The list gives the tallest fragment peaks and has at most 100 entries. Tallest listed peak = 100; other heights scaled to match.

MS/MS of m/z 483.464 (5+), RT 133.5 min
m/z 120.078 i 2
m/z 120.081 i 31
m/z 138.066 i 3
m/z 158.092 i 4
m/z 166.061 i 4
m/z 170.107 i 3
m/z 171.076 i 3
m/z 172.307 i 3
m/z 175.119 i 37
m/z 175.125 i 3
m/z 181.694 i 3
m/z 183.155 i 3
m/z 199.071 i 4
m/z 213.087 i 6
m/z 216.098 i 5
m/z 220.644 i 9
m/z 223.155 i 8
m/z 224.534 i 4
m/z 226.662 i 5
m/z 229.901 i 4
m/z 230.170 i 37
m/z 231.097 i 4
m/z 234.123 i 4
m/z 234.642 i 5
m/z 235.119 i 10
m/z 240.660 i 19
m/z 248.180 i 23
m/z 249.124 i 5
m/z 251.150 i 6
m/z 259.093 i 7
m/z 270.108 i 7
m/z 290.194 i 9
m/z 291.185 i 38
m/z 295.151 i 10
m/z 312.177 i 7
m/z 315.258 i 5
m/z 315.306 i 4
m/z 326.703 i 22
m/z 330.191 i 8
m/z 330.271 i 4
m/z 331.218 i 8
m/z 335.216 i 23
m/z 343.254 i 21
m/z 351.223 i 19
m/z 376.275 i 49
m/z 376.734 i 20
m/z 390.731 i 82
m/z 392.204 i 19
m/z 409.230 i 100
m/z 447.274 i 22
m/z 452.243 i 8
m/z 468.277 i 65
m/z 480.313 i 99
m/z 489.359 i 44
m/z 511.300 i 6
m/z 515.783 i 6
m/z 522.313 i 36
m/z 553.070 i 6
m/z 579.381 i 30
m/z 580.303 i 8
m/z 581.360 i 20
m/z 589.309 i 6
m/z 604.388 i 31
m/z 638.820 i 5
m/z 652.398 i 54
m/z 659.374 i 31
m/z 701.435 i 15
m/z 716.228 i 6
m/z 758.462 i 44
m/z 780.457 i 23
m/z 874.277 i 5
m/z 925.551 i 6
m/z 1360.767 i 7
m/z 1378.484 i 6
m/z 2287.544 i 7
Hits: {"[TMT6plex]-THLAQLQNTEEFLHLPHR": "99%"}
Matched intensity: 55%
Taxon: Homo sapiens
Precursor neutral mass: 2412.284 Da
Order taken from the database: N8-T9, E10-L13
Assigned peaks:
- y1+ +R, 175.119
- y2+ +H, 312.177
- y3+ +P, 409.230
- y4+ +L, 522.313
- y5+ +H, 659.374
- y5++, 330.191
- y9++, 589.309
- b1+ +[TMT6plex]-T, 331.218
- b2+ +H, 468.277
- b2++, 234.642
- b3+ +L, 581.360
- b3++, 291.185
- b4+ +A, 652.398
- b4++, 326.703
- b5+ +Q, 780.457
- b5++, 390.731
- b6++ +L, 447.274
- b7++ +Q, 511.300
- y1-NH3+, 158.092
- y2-NH3+, 295.151
- y3-NH3+, 392.204
- y8-H2O++, 515.783
- y9-H2O++, 580.303
- int(TE-H2O), 213.087
- int(NT), 216.098
- int(HL-CO), 223.155
- int(TE), 231.097
- int(PH), 235.119
- int(HL), 251.150
- int(EE), 259.093
- imm F, 120.081
- intact tag, 230.170
Likely co-fragmented peptide: [TMT6plex]-LHVLGPDLK[TMT6plex], charge 3, m/z 483.98; its peaks: y1+ 376.275, b2+ 480.313, y2+ 489.359, b3+ 579.381, y3+ 604.388, y4+ 701.435, y5+ 758.462

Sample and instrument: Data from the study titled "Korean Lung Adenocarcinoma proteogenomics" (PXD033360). Source organism: Homo sapiens. Conditions of this sample: material: lung tissue; clinical group: never-smoker lung adenocarcinoma without EGFR or ALK alteration; extract: tryptic peptides, high-pH reversed-phase fraction, global proteome; fraction: 20. Protein cleavage by trypsin. Fragment spectra were generated by HCD and measured on Q Exactive.